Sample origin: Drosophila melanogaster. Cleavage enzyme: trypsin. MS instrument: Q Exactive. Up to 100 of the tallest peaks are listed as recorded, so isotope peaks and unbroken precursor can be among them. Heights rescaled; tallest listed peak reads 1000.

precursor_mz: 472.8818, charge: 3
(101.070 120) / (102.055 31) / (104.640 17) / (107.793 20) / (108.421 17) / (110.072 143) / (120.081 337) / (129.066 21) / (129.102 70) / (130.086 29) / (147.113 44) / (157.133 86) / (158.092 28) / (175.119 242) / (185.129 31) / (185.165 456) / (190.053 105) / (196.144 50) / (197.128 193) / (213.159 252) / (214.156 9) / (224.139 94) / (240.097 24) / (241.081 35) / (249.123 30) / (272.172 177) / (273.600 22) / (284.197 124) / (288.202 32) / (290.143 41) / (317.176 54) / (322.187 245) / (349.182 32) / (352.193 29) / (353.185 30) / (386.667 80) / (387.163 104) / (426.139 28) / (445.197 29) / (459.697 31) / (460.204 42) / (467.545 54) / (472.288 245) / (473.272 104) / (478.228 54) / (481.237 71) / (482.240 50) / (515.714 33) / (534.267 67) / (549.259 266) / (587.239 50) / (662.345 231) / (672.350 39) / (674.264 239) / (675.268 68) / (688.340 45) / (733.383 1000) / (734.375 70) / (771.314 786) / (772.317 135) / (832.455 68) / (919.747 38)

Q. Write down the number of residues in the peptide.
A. 11 residues.

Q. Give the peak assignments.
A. y1 (175.12), y2 (290.14), y4 (587.24), y5 (674.26), y6 (771.31), y7++ (459.70), y1-NH3 (158.09), y8-NH3++ (515.71), b2-H2O (224.14), b3-H2O (352.19), b3-NH3 (353.19), b4-H2O (481.24), a1 (101.07), a2 (214.16), immonium E (102.06), immonium H (110.07), immonium F (120.08), y5 iso1 (675.27), y6 iso1 (772.32)

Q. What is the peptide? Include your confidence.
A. QLQEFPSC[Carbamidomethyl]HDR [99%]
Probably mixed in: LVALAESSR [z=2] - b2 (213.16), b3 (284.20), y3 (349.18), y4 (478.23), y5 (549.26), y6 (662.35), y7 (733.38), y8 (832.46)